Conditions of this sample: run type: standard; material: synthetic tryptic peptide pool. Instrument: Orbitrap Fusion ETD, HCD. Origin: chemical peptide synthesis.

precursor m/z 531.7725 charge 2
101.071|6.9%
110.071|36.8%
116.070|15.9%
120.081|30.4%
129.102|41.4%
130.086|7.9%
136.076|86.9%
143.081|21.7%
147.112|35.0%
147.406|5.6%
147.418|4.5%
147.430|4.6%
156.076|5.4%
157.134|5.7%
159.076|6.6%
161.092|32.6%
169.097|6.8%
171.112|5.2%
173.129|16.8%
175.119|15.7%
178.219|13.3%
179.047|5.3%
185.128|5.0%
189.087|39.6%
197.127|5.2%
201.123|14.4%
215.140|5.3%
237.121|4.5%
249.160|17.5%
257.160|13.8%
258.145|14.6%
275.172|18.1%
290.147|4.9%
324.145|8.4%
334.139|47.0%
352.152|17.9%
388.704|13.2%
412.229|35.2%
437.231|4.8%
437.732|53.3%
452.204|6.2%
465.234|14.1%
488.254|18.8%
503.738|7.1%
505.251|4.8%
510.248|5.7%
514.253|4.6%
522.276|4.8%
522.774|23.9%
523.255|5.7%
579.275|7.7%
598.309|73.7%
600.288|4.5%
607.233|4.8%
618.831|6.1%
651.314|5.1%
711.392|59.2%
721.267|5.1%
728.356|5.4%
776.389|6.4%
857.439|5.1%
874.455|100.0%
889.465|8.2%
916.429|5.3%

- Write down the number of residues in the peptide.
  8 residues long.

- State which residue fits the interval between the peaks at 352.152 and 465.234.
  A difference of 113.082 is observed; it matches leucine or isoleucine (L/I), residue mass 113.084.

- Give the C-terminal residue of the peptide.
  Lysine (K)

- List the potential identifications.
  STYLWHQK
ID confidence: 99%

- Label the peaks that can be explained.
  y6 874.455, immonium Y 136.076, y4 598.309, y5 711.392, y6++ 437.732, b3-H2O 334.139, y1-H2O 129.102, b2 189.087, immonium H 110.071, y3 412.229, y1 147.112, a2 161.092, y7++ 488.254, y2 275.172, b3 352.152, y2-NH3 258.145, b4 465.234, y2-H2O 257.160, internal WH 324.145, y1-NH3 130.086, immonium Q 101.071, internal WHQ 452.204, p-NH3++ 523.255, b7 916.429, b5 651.314, internal LWH 437.231, internal YLWH 600.288